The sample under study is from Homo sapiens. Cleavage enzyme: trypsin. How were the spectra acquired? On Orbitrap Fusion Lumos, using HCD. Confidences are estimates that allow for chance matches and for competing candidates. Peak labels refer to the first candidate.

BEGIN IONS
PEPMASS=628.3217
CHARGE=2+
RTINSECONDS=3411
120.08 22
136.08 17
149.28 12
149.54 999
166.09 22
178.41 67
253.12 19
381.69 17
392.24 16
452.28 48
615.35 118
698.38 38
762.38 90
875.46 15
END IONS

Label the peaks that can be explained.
{"immonium F": 120.08, "immonium Y": 136.08, "y1": 166.09, "y2": 253.12, "b1": 452.28, "b2": 615.35, "b3-CH4SO": 698.38, "b3": 762.38, "b4": 875.46}

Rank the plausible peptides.
[+304.2071]-FYM[+15.9949]IQSF
P(correct): 0.99